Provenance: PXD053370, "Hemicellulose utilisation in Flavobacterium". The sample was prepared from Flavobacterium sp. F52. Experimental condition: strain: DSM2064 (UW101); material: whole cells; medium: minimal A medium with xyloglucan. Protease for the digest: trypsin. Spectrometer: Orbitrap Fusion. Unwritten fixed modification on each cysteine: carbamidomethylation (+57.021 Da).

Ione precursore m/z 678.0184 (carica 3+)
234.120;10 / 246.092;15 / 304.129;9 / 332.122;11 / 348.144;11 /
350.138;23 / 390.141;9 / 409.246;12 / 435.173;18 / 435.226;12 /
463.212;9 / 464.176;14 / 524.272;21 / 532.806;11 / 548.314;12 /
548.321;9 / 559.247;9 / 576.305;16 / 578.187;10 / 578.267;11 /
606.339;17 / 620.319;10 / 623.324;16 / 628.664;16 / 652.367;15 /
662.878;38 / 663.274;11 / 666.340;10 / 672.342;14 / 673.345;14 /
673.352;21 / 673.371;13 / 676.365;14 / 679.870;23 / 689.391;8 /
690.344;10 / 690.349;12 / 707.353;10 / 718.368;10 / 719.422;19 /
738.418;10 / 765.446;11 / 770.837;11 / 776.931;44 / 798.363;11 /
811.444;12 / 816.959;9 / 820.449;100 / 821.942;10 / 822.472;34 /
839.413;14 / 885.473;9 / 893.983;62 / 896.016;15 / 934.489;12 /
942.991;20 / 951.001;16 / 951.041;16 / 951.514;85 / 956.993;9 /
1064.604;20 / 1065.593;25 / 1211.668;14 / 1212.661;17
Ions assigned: 409.246: y3, 524.272: y4, 652.367: y5, 765.446: y6, 822.472: y7, 951.514: y8, 1064.604: y9, 532.806: y9++, 1211.668: y10, 606.339: y10++, 662.878: y11++, 719.422: y12++, 776.931: y13++, 820.449: y14++, 893.983: y15++, 951.001: y16++, 246.092: b2, 934.489: y8-NH3, 811.444: y14-H2O++, 885.473: y15-NH3++, 578.187: b5-NH3, 672.342: precursor-NH3+++, 332.122: FSD-H2O internal, 350.138: FSD internal, 464.176: NFSD internal, 1212.661: y10 13C
Best candidate: MNFSDILFIEGLKDYVK
How sure: 99%
Could also be: -
PTMs: none | Molecular formula: C95H146N20O27S | Calculated monoisotopic mass: 2031.0387 Da | Error: -2.6 ppm | Bond coverage: 14 of 16 | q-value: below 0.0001 | Precursor neutral mass: 2031.033 Da